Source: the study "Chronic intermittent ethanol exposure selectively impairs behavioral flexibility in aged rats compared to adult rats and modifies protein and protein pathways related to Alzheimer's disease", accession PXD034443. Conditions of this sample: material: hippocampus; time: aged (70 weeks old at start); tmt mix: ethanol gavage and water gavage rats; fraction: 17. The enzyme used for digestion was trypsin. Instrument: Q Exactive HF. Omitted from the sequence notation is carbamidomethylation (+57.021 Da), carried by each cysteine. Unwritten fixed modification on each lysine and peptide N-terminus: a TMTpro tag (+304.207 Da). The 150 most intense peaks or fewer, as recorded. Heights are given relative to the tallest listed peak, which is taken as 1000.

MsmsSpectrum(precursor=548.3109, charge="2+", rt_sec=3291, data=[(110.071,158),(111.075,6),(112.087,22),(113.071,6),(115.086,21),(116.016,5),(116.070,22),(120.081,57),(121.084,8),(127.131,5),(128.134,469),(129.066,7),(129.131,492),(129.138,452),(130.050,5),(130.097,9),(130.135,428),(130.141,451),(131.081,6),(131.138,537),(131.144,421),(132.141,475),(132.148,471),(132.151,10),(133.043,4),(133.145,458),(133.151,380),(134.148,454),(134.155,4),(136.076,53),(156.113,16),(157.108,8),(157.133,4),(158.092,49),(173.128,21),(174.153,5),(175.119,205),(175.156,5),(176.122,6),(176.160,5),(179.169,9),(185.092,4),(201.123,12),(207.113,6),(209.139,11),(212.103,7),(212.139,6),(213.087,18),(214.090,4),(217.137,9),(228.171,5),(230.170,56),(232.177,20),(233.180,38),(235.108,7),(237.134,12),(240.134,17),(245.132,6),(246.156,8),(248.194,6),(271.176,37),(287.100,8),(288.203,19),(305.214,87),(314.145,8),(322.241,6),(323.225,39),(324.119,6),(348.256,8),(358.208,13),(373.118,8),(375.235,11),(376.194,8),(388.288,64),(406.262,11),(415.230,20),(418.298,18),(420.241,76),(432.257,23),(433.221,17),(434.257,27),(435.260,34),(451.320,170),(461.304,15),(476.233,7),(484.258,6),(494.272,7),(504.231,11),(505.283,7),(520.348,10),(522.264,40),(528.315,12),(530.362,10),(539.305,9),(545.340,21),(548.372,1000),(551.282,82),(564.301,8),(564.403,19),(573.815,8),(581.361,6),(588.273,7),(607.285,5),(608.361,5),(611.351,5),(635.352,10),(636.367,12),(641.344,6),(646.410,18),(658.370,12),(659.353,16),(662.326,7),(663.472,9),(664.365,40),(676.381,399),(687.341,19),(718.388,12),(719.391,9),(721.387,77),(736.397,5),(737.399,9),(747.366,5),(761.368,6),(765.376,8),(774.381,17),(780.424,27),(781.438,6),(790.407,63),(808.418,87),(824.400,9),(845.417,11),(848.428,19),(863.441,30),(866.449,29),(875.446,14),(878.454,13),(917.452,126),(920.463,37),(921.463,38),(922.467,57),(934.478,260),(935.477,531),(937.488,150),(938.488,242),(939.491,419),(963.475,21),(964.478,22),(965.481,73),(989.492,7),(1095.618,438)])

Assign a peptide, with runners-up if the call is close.
DMLGSLR
Certainty: 99%
Runners-up: none in contention

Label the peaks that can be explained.
131.138 reporter ion, 129.131 reporter ion, 132.141 reporter ion, 132.148 reporter ion, 128.134 reporter ion, 133.145 reporter ion, 134.148 reporter ion, 129.138 reporter ion, 130.141 reporter ion, 1095.618 p+, 130.135 reporter ion, 131.144 reporter ion, 676.381 y6+, 133.151 reporter ion, 175.119 y1+, 808.418 b5+, 305.214 intact tag, 551.282 b2+, 721.387 b4+, 420.241 b1+, 790.407 b5-H2O+, 158.092 y1-NH3+, 664.365 b3+, 271.176 y2-NH3+, 780.424 a5+, 432.257 y4+, 112.087 imm R-NH3, 545.340 y5+, 415.230 y4-NH3+, 288.203 y2+, 659.353 y6-NH3+, 358.208 y3-NH3+, 636.367 a3+, 658.370 y6-H2O+, 528.315 y5-NH3+, 375.235 y3+, 132.151 reporter ion, 539.305 p-H2O++, 157.108 y1-H2O+, 176.122 y1+ M+1, 127.131 reporter ion, 134.155 reporter ion

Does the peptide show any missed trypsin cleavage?
It has none.

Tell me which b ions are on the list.
b1, b2, b3, b4 and b5.

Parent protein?
CDC42 effector protein (Rho GTPase binding) 4 (Predicted), isoform CRA_a (Cdc42ep4, A0A8I5Y758), residues 99 to 105.

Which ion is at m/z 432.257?
You are looking at y4+ at m/z 432.257, which corresponds to the last 4 residues (GSLR), charge 1+.